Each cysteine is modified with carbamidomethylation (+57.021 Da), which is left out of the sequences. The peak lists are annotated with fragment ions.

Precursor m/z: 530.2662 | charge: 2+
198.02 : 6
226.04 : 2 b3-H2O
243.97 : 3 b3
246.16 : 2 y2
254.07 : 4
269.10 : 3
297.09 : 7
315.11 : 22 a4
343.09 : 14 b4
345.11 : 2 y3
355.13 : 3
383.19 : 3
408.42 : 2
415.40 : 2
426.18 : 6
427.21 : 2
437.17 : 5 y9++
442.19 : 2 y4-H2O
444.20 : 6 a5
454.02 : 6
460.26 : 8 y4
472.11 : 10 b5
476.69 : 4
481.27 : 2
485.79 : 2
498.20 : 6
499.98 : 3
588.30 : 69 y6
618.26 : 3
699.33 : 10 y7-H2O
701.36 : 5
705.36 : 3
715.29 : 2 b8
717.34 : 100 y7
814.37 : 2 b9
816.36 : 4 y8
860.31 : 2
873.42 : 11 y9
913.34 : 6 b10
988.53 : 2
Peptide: AS[+27.9949]GVEGADVVK
Probability: 60%
Competing matches: [+27.9949]-ASGVEGADVVK - 30%
Precursor neutral mass: 1058.518 Da

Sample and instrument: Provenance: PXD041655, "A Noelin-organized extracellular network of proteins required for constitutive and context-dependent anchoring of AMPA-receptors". Organisms in this study: Mus musculus and Rattus norvegicus. The sample: method: Orbitrap Elite, nanoLC-MS/MS, CID top-10, positive; genotype: wild type; treatment: affinity purification with anti-His-tag antibody. The enzyme used for digestion was trypsin. These are CID spectra. The fragment scans are low resolution (about ±0.5 m/z).